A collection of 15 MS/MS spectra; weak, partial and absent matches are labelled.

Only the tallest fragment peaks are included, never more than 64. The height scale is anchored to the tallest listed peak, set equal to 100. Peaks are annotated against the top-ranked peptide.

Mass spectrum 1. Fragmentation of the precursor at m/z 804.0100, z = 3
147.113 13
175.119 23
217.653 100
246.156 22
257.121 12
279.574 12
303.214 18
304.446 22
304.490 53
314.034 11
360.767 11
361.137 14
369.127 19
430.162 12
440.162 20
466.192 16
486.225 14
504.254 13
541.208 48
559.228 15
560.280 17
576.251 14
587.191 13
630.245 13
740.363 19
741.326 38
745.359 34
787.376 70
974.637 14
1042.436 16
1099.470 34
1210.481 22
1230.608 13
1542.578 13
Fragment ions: 147.113 (y(1) +K) | 369.127 (y(2) +C[+119.0041]) | 440.162 (y(3) +A) | 541.208 (y(4) +T) | 741.326 (y(6) +SL) | 1042.436 (y(9) +SDV) | 1099.470 (y(10) +G) | 466.192 (b(5)) | 576.251 (b(6)-H2O) | 361.137 (internal-ASSD)
Top candidate: GGSYTQAASSDSAQGSDVSLTAC[+119.0041]K [low, 40%]; anything else [low, 60%]
Observed mass: 2409.008 Da

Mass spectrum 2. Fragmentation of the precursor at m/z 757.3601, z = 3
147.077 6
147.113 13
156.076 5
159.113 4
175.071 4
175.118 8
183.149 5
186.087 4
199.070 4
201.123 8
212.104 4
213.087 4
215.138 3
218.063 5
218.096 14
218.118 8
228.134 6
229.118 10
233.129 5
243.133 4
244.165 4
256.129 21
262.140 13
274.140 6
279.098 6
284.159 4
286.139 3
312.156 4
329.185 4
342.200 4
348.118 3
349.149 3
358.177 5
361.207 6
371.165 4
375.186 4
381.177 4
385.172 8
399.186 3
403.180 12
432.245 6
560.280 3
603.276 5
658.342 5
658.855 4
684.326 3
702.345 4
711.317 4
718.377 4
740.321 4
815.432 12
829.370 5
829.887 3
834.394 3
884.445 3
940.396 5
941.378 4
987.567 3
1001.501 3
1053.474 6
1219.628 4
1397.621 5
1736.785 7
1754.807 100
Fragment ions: 147.113 (y(1) +K) | 262.140 (y(2) +D) | 361.207 (y(3) +V) | 432.245 (y(4) +A) | 718.377 (y(7) +GTQ) | 940.396 (y(8) +C[+119.0041]) | 1053.474 (y(9) +L) | 1397.621 (y(13)) | 829.370 (y(15)++ +PY) | 1754.807 (y(16) +P) | 175.071 (b(2) +SS) | 274.140 (b(3) +V) | 403.180 (b(4) +E) | 1736.785 (y(16)-H2O) | 256.129 (b(3)-H2O) | 385.172 (b(4)-H2O) | 147.077 (a(2)) | 375.186 (a(4)) | 201.123 (internal-TV) | 215.138 (internal-EL-CO) | 229.118 (internal-VE) | 243.133 (internal-EL) | 286.139 (internal-AVD) | 342.200 (internal-VEL) | 358.177 (internal-PPY) | 603.276 (internal-PPYSGT)
Top candidate: SSVELPPYSGTVLC[+119.0041]GTQAVDK [low, 40%]; anything else [low, 60%]
Observed mass: 2269.058 Da

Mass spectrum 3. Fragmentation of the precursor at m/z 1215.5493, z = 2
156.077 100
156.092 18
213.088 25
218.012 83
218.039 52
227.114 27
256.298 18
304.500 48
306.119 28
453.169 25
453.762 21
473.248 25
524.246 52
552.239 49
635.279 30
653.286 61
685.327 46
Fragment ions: 156.077 (y(1) +H) | 227.114 (y(2) +A) | 473.248 (y(4) +VF) | 685.327 (y(6) +PD) | 453.169 (b(4)) | 552.239 (b(5) +V) | 653.286 (b(6) +T) | 306.119 (b(3)-H2O) | 635.279 (b(6)-H2O) | 524.246 (a(5)) | 213.088 (internal-PD)
Top candidate: HGEEVTPEDVLSAAM[Oxidation]YPDVFAH [fairly high, 90%]
Molecular formula: C107H156N26O37S; Precursor mass error: -0.2 ppm; Observed mass: 2429.084 Da; Order not fixed by the main ion series: H1-E4, P7-Y16, P17-D18, V19-F20

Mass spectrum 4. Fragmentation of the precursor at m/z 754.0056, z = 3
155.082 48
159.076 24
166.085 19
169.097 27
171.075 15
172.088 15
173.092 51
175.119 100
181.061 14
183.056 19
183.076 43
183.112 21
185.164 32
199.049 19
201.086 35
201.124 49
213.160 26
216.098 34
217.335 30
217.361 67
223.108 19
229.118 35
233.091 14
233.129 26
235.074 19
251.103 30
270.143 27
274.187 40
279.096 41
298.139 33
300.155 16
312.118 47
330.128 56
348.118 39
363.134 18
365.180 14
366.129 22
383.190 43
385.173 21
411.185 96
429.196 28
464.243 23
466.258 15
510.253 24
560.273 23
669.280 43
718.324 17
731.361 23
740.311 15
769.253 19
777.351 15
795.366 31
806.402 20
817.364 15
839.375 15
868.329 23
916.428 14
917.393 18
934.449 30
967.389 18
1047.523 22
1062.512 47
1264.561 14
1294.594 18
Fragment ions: 175.119 (y(1) +R) | 769.253 (y(6)) | 868.329 (y(7) +V) | 967.389 (y(8) +V) | 1264.561 (y(11) +PSL) | 172.088 (y(3)-H2O++) | 718.324 (y(13)-NH3++)
Top candidate: NFQM[+15.9949]ASITSPSLVVEC[+119.0041]GGER [very low, 35%]; anything else [medium, 65%]
Observed mass: 2258.995 Da

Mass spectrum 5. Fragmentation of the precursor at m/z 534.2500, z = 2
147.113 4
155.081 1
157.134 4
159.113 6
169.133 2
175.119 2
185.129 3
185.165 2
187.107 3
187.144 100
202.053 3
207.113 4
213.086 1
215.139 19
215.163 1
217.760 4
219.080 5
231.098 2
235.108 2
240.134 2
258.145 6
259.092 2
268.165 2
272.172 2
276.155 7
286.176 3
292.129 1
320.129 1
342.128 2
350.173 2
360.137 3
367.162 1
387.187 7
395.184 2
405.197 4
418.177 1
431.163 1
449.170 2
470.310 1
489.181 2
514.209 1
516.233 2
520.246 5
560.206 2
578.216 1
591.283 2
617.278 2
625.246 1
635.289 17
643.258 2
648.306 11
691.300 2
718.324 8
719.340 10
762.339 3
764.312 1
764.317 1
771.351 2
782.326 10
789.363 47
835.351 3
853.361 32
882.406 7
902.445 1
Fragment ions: 147.113 (y(1) +K) | 276.155 (y(2) +E) | 405.197 (y(3) +E) | 635.289 (y(5) +TE) | 782.326 (y(6) +M[Oxidation]) | 853.361 (y(7) +A) | 215.139 (b(2) +TL) | 286.176 (b(3) +A) | 258.145 (y(2)-H2O) | 387.187 (y(3)-H2O) | 516.233 (y(4)-H2O) | 617.278 (y(5)-H2O) | 718.324 (y(6)-CH4SO) | 764.312 (y(6)-H2O) | 789.363 (y(7)-CH4SO) | 835.351 (y(7)-H2O) | 418.177 (y(7)-H2O++) | 902.445 (y(8)-CH4SO) | 268.165 (b(3)-H2O) | 187.144 (a(2)) | 157.134 (internal-LA-CO) | 185.129 (internal-LA) | 213.086 (internal-TE-H2O) | 219.080 (internal-AM[Oxidation]) | 231.098 (internal-TE) | 259.092 (internal-EE) | 320.129 (internal-AM[Oxidation]T) | 342.128 (internal-TEE-H2O) | 360.137 (internal-TEE) | 449.170 (internal-AM[Oxidation]TE) | 489.181 (internal-TEEE)
Top candidate: TLAM[Oxidation]TEEEK [high, 99%]
Molecular formula: C43H74N10O19S; Precursor mass error: +0.2 ppm; Observed mass: 1066.485 Da; Order not fixed by the main ion series: T1-L2, T5-E6

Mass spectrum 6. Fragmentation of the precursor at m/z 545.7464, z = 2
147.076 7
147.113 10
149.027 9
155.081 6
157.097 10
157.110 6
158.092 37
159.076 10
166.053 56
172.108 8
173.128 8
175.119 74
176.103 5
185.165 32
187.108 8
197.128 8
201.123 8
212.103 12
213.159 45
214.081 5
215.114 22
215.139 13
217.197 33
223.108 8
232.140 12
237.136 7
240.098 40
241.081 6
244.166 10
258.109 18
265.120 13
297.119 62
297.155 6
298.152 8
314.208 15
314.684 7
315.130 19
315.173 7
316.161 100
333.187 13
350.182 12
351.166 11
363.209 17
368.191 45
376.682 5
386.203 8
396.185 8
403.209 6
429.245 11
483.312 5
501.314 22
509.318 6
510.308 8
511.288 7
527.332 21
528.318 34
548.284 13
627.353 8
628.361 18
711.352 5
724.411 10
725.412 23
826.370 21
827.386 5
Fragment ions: 166.053 (y(1) +M[Oxidation]) | 265.120 (y(2) +V) | 363.209 (b(3) +KAY) | 548.284 (b(6) +GGA) | 711.352 (b(7) +Y) | 826.370 (b(8) +D) | 201.123 (y(2)-CH4SO)
Top candidate: KAYGGAYDVM[Oxidation] [medium, 70%]; anything else [very low, 30%]
Observed mass: 1089.478 Da

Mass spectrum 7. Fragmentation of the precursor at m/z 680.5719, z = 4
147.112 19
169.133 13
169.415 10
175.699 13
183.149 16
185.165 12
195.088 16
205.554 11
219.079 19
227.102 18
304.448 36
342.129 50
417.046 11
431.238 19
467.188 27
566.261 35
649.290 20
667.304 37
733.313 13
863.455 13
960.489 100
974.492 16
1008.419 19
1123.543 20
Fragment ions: 147.112 (y(1) +K) | 431.238 (y(3) +HF) | 863.455 (y(7)) | 960.489 (y(8) +P) | 1123.543 (y(9) +Y) | 195.088 (b(2) +HG) | 467.188 (b(4) +E[Methyl]E) | 566.261 (b(5) +V) | 667.304 (b(6) +T) | 1008.419 (b(9) +PED) | 649.290 (b(6)-H2O) | 219.079 (internal-AM[Oxidation]) | 227.102 (internal-PE) | 342.129 (internal-PED)
Top candidate: HGE[Methyl]EVTPEDVLSAAM[Oxidation]YPDVFAHFK [very low, 20%]; HGEE[Methyl]VTPEDVLSAAM[Oxidation]YPDVFAHFK [very low, 20%]; anything else [low, 60%]
The fragments leave the site open.
Observed mass: 2718.258 Da

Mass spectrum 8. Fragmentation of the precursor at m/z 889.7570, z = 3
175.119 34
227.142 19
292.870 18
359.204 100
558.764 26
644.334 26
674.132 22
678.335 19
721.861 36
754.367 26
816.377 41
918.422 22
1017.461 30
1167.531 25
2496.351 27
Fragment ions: 175.119 (y(1) +R) | 359.204 (y(3) +PS) | 644.334 (y(6) +VAD) | 816.377 (y(8) +GD) | 1167.531 (y(11) +SYT) | 1017.461 (b(12))
Top candidate: LGM[Oxidation]EAAGSAGGVVEAAISYTGDVADPSR [low, 60%]; anything else [low, 40%]
Observed mass: 2666.249 Da

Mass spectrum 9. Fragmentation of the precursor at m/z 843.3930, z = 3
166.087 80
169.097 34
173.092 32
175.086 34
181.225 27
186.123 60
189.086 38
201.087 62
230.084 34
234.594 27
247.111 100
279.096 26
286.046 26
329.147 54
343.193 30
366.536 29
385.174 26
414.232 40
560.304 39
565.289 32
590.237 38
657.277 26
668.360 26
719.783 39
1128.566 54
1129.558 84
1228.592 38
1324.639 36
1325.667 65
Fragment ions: -
Top candidate: unidentified
Observed mass: 2527.157 Da

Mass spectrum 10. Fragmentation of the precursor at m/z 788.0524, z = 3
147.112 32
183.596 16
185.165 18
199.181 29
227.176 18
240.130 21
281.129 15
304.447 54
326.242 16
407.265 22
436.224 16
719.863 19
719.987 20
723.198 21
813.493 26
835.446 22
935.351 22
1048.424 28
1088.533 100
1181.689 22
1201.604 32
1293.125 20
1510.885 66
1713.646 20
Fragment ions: 147.112 (y(1) +K) | 407.265 (y(3) +FI) | 1088.533 (y(9)) | 1201.604 (y(10) +L) | 723.198 (b(5)) | 935.351 (b(7) +LV) | 1048.424 (b(8) +L) | 326.242 (internal-LVL)
Top candidate: EC[+119.0041]ENQLVLLLGFNTFDFIK [very low, 35%]; anything else [medium, 65%]
Observed mass: 2361.135 Da

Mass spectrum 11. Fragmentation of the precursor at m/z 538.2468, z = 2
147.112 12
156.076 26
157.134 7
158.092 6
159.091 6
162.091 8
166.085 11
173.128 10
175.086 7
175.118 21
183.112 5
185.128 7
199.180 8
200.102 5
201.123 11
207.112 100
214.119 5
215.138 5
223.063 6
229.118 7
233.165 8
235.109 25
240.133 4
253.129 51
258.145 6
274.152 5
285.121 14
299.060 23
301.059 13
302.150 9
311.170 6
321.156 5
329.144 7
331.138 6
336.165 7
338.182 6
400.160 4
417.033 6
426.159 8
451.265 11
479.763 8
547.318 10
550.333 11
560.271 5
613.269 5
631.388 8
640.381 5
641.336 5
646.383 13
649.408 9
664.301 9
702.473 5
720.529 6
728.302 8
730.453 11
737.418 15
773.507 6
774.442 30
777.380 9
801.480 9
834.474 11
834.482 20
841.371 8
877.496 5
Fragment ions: 156.076 (y(1) +H) | 253.129 (y(2) +P) | 400.160 (y(3) +M[Oxidation]) | 613.269 (y(5) +NV) | 728.302 (y(6) +D) | 841.371 (y(7) +L) | 235.109 (b(2) +SF) | 336.165 (y(3)-CH4SO) | 664.301 (y(6)-CH4SO) | 207.112 (a(2)) | 329.144 (internal-DNV)
Top candidate: SFLDNVM[Oxidation]PH [high, 99%]
Molecular formula: C47H70N12O15S; Precursor mass error: -1.3 ppm; Observed mass: 1074.479 Da; Order not fixed by the main ion series: S1-F2, N5-V6

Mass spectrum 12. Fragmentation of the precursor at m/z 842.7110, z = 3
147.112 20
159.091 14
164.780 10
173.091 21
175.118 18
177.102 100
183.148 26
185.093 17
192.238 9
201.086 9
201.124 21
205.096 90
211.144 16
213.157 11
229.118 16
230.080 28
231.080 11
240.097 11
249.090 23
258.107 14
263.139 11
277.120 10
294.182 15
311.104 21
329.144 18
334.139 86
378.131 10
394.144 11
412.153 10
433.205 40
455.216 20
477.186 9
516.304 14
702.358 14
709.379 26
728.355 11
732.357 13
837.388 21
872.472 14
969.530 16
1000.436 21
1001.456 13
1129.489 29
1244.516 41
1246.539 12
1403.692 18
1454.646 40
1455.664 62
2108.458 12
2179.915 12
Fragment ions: 147.112 (y(1) +K) | 516.304 (y(4) +QQL) | 837.388 (y(6) +C[+119.0041]V) | 1000.436 (y(7) +Y) | 1129.489 (y(8) +E) | 1244.516 (y(9) +D) | 1454.646 (y(11) +PI) | 205.096 (b(2) +GF) | 334.139 (b(3) +E) | 433.205 (b(4) +V) | 177.102 (a(2)) | 183.148 (internal-PI-CO) | 201.124 (internal-EV-CO) | 211.144 (internal-PI) | 229.118 (internal-EV) | 231.080 (internal-M[+15.9949]T-H2O) | 249.090 (internal-M[+15.9949]T) | 263.139 (internal-VY) | 311.104 (internal-YM[+15.9949]) | 378.131 (internal-M[+15.9949]TE) | 412.153 (internal-YM[+15.9949]T)
Top candidate: GFEVVYM[+15.9949]TEPIDEYC[+119.0041]VQQLK [low, 40%]; anything else [low, 60%]
Observed mass: 2525.111 Da

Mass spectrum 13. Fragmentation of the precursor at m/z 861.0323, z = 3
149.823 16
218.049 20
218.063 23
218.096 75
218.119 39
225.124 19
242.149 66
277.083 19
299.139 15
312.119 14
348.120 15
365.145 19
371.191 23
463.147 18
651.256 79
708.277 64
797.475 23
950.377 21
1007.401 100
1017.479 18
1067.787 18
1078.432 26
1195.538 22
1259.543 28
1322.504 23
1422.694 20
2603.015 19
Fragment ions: 651.256 (y(6)) | 708.277 (y(7) +G) | 950.377 (y(11)) | 1007.401 (y(12) +G) | 1078.432 (y(13) +A) | 1322.504 (y(15) +DE) | 242.149 (b(2) +LQ) | 371.191 (b(3) +E) | 225.124 (b(2)-NH3) | 277.083 (internal-EM[+15.9949]) | 348.120 (internal-AEM[+15.9949]) | 463.147 (internal-DAEM[+15.9949])
Top candidate: LQEALDAEM[+15.9949]LEDEAGGGGAGPGGAC[+119.0041]K [very low, 35%]; anything else [medium, 65%]
Observed mass: 2580.075 Da

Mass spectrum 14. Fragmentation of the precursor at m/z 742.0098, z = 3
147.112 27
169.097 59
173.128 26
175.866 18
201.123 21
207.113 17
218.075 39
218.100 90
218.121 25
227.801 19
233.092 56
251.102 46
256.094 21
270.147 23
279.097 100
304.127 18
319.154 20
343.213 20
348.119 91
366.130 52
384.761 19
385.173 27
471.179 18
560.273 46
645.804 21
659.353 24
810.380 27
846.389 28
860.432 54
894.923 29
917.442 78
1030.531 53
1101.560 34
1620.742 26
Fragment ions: -
Top candidate: unassigned
Observed mass: 2223.008 Da

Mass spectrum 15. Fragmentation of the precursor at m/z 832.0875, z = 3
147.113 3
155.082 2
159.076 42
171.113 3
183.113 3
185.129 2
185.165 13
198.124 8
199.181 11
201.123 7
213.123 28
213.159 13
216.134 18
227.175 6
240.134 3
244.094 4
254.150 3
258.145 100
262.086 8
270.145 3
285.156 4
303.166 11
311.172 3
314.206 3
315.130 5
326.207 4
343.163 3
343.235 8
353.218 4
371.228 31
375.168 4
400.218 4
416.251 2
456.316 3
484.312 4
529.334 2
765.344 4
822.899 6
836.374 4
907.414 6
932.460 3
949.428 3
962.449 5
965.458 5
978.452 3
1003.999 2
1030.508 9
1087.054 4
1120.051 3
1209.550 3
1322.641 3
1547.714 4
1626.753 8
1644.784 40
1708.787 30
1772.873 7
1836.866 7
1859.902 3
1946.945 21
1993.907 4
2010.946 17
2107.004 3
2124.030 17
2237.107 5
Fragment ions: 1708.787 (y(16)) | 1836.866 (y(17) +K) | 962.449 (y(18)++ +S) | 2010.946 (y(19) +S) | 2124.030 (y(20) +I) | 2237.107 (y(21) +L) | 159.076 (b(2) +SA) | 258.145 (b(3) +V) | 371.228 (b(4) +L) | 484.312 (b(5) +I) | 1993.907 (y(19)-NH3) | 2107.004 (y(20)-NH3) | 240.134 (b(3)-H2O) | 353.218 (b(4)-H2O) | 343.235 (a(4)) | 456.316 (a(5)) | 155.082 (internal-PG) | 171.113 (internal-AV) | 183.113 (internal-IS-H2O) | 185.129 (internal-IA) | 185.165 (internal-VL-CO) | 198.124 (internal-SK-H2O) | 199.181 (internal-LI-CO) | 201.123 (internal-IS) | 213.159 (internal-VL) | 216.134 (internal-SK) | 227.175 (internal-LI) | 244.094 (internal-GAD) | 285.156 (internal-SSK-H2O) | 303.166 (internal-SSK) | 314.206 (internal-LIS) | 315.130 (internal-AGAD) | 343.163 (internal-DIN) | 400.218 (internal-SSKP) | 416.251 (internal-ISSK)
Top candidate: SAVLISSKPGC[+71.0371]FIAGADINMLAAC[+71.0371] [fairly high, 85%]; anything else [very low, 15%]
Observed mass: 2493.241 Da

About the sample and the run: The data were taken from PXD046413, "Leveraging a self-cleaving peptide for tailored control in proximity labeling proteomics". The sample derives from Homo sapiens. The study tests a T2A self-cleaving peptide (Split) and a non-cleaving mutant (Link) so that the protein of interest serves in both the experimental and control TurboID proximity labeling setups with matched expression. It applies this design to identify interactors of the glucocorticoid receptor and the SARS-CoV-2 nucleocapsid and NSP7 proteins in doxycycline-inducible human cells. Cleaved with trypsin. Spectrometer: Q Exactive HF. Fragments with a clear isotope pattern were recalculated as singly charged ions.